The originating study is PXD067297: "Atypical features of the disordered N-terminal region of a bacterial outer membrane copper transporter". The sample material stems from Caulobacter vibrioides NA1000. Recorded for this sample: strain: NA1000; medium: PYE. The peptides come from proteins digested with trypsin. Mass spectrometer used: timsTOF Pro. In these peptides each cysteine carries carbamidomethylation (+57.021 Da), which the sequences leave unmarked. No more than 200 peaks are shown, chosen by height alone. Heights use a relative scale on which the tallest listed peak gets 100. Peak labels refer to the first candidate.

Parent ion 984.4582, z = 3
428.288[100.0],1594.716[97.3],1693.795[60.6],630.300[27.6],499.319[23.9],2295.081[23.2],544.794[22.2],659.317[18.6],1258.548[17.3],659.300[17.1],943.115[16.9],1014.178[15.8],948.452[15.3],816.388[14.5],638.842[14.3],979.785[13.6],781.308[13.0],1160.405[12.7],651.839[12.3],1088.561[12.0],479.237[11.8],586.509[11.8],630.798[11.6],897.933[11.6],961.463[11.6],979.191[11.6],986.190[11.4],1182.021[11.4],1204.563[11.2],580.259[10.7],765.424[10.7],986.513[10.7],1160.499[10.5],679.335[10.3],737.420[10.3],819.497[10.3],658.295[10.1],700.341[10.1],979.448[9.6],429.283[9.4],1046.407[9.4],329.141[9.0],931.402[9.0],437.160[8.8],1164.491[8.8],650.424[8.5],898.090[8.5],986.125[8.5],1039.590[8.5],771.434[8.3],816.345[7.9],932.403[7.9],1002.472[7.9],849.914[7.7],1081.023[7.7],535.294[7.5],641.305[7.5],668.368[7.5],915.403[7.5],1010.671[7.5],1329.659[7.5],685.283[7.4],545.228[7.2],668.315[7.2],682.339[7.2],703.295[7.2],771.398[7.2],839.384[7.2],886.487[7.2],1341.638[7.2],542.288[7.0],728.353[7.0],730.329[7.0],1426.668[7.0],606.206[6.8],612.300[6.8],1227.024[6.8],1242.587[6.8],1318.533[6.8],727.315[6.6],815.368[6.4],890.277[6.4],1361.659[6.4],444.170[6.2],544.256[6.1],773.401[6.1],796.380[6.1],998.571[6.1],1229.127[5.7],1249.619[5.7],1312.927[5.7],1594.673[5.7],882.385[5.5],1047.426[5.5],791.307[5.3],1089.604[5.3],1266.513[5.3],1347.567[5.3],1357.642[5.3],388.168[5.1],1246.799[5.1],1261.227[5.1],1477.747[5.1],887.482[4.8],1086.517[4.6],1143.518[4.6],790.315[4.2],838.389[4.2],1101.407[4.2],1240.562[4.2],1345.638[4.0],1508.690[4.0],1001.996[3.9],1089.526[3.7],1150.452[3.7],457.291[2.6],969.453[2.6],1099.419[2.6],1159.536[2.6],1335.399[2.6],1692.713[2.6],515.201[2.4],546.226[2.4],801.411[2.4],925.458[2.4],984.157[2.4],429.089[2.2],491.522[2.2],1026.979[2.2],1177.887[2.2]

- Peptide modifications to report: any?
  Yes. Modification entry: deamidation on N15.

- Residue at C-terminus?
  Lysine (K).

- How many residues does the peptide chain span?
  28 residues long.

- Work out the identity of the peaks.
  428.288 y4+; 499.319 y5+ +A; 886.487 y8+ +NCL; 1088.561 y10+ +TT; 544.794 y10++; 668.315 y12++ +SC; 1594.716 y15+ +SN[+0.9840]G; 1693.795 y16+ +V; 1426.668 y27++; 329.141 b3+ +VND; 444.170 b4+ +D; 545.228 b5+ +T; 658.295 b6+ +L; 816.388 b8+ +SA; 931.402 b9+ +D; 1046.407 b10+ +D; 1357.642 b13+ +LVV; 659.317 y12-H2O++; 838.389 y16-H2O++; 1001.996 y19-H2O++; 1002.472 y19-NH3++; 727.315 b7-H2O+; 1240.562 b12-H2O+; 546.226 b5+ isotope; 932.403 b9+ isotope

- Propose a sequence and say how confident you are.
  VNDDTLSADDLVVSN[+0.9840]GSCTTNCLAPIAK
How sure: 0.95
Not ruled out: nothing close

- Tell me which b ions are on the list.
  b3, b4, b5, b6, b8, b9, b10 and b13.

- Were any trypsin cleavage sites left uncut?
  None.